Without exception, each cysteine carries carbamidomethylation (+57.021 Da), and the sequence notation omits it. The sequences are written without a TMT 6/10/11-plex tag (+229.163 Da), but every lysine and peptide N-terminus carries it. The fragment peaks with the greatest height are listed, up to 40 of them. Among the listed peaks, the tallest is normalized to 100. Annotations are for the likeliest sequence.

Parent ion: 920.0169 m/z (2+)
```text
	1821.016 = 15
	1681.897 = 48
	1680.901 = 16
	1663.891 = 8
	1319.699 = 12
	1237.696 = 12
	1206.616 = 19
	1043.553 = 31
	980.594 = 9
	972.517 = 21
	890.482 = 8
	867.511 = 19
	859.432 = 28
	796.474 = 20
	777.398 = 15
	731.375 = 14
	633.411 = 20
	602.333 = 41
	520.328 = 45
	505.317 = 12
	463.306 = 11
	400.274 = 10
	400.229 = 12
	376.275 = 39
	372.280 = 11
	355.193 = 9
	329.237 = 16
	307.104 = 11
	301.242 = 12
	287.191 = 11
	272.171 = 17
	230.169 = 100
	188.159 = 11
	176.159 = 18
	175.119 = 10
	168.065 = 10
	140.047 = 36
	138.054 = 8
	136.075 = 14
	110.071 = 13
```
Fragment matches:
- 376.275: y1 +K
- 463.306: y2 +S
- 520.328: y3 +G
- 633.411: y4 +I
- 796.474: y5 +Y
- 867.511: y6 +A
- 980.594: y7 +L
- 1237.696: y9 +EQ
- 287.191: b1 +G
- 400.274: b2 +L
- 602.333: b4 +SD
- 731.375: b5 +E
- 859.432: b6 +Q
- 972.517: b7 +L
- 1043.553: b8 +A
- 1206.616: b9 +Y
- 1319.699: b10 +I
- 372.280: a2
- 136.075: imm(Y)
- 230.169: tag ion
Candidate peptides:
1. GLSDEQLAYIGSK, secure
PTMs: only the fixed ones
Precursor error: +0.1 ppm
Matched intensity: 62%
Bonds covered: 11 of 12

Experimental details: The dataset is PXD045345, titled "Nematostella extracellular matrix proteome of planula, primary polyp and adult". The sample derives from Nematostella vectensis. Sample conditions: material: decellularized mesoglea (extracellular matrix). Protein digestion was performed with trypsin. Acquired on Q Exactive.